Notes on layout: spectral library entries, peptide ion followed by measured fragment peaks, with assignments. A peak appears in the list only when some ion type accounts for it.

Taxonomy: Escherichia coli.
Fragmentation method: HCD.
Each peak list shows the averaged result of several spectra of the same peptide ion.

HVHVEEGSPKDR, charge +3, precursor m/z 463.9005
102.06 24 immonium E
110.07 95 immonium H
112.09 12 immonium R-NH3
175.12 77 y1
209.14 88 a2
237.13 100 b2
258.15 46 y4++
301.66 24 b5++
356.18 28 b3-H2O
366.17 18 b6++
374.20 23 b3
394.69 17 b7++
457.90 31 p-H2O+++
515.30 52 y4
568.28 24 y10-H2O++
577.28 70 y10++
602.32 14 b5
626.82 13 y11++
659.35 26 y6
788.39 29 b7
917.42 38 y8
918.44 15 y8 isotope
1016.49 18 y9
Confidence: 99%

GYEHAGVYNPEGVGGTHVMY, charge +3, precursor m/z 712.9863
136.08 100 immonium Y
182.08 16 y1
193.10 12 a2
199.11 33 int. PE-CO
216.10 22 int. GGT
227.10 49 int. PE
237.13 15 int. HV
278.11 15 int. YN
284.12 30 int. PEG
353.16 22 int. GGTH
368.17 23 int. HVM
487.19 15 b4
549.25 12 y4
558.23 27 b5
615.25 21 b6
764.34 32 y7
863.40 11 y8
877.38 34 b8
920.43 40 y9
974.40 14 b9-NH3
991.43 75 b9
1146.52 13 y11
Confidence: 99%

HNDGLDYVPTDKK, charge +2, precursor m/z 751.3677
110.07 100 immonium H
129.10 46 y1-H2O
130.09 12 y1-NH3
136.08 14 immonium Y
147.11 23 y1
199.11 6 int. PT
230.08 6 int. ND
235.08 10 b2-NH3
244.13 13 int. DK
252.11 37 b2
275.21 31 y2
296.12 6 int. PTD-H2O
314.13 14 int. PTD
349.13 7 b3-H2O
367.14 11 b3
390.24 8 y3
442.23 28 int. PTDK
509.25 6 a5
537.24 8 b5
570.32 11 y5-H2O
588.34 67 y5
634.26 5 b6-H2O
635.25 6 b6-NH3
652.27 21 b6
687.40 8 y6
787.34 8 a7
815.33 19 b7
850.47 8 y7
886.40 11 a8
897.38 7 b8-NH3
914.40 28 b8
965.49 7 y8
1135.60 7 y10
1227.52 7 b11
1250.63 10 y11
1364.67 10 y12
Confidence: 99%